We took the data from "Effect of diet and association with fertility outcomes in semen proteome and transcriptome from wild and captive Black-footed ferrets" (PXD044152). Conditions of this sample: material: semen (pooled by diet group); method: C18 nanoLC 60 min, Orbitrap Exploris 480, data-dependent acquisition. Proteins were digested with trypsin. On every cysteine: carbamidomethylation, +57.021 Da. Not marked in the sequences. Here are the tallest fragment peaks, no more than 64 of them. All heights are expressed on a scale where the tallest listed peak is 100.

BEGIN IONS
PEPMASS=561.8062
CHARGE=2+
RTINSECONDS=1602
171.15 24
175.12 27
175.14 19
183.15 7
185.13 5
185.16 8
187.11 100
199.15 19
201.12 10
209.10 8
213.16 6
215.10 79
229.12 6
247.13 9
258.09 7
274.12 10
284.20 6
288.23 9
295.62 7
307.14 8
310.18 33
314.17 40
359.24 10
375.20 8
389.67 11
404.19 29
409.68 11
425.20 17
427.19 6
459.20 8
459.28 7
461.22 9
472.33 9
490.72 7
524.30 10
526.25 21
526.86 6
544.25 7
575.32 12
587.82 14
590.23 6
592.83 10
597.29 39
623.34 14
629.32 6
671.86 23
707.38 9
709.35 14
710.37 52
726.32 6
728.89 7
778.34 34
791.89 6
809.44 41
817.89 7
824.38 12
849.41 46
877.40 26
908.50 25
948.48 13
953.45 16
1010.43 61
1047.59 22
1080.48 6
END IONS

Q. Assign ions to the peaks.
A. 310.18: y2 | 425.20: y3 | 526.25: y4 | 597.29: y5 | 710.37: y6 | 809.44: y7 | 908.50: y8 | 215.10: b2 | 314.17: b3 | 187.11: a2 | 284.20: VLA internal

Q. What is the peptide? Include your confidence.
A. DVVVLATDYK, probability 99%

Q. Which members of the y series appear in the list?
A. y2, y3, y4, y5, y6, y7 and y8.

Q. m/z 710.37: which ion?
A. m/z: 710.37 | Ion: y6 | Description: the last 6 residues (LATDYK), charge 1+

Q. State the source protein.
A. Lipocalin/cytosolic fatty-acid binding domain-containing protein (M3YIF5, Mustela putorius), residues 115 to 124.

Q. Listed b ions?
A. b2 and b3.